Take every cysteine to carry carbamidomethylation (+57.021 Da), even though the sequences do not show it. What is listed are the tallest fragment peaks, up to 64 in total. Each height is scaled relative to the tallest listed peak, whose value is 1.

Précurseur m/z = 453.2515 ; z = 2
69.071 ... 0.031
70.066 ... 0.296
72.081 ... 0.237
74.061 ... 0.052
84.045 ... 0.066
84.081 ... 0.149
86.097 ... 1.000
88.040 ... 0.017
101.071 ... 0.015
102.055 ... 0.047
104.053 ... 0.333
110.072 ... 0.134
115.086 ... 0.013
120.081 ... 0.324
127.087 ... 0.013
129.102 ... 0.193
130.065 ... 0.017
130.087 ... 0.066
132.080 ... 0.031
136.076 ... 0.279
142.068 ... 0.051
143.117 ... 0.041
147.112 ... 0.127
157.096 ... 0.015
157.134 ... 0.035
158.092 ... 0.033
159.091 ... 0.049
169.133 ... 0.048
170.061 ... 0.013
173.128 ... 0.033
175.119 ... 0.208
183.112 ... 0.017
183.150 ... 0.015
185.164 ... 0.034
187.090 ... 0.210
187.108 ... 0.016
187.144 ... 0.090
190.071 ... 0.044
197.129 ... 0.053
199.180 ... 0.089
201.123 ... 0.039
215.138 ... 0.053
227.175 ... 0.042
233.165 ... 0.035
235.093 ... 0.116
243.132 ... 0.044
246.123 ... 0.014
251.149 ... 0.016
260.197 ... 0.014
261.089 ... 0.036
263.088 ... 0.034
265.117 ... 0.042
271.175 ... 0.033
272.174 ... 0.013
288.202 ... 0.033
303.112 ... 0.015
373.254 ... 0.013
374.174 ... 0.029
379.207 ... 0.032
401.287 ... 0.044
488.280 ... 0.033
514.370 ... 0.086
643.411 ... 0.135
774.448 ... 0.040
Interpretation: MMELLIR (confidence 99%)
Modified residues: none | Intensity explained: 41% | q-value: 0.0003 | Order taken from the database: none
What each peak is: 84.05: imm E-H2O, 86.10: imm L/I, 102.06: imm E, 104.05: imm M, 158.09: y(1)-NH3, 175.12: y(1), 235.09: a(2), 263.09: b(2), 271.18: y(2)-NH3, 288.20: y(2), 374.17: internal MEL, 401.29: y(3), 514.37: y(4), 643.41: y(5), 774.45: y(6)

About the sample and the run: The sample: organism: human gut metagenome; material: feces. The digesting enzyme was trypsin. Instrument of acquisition: Q Exactive HF.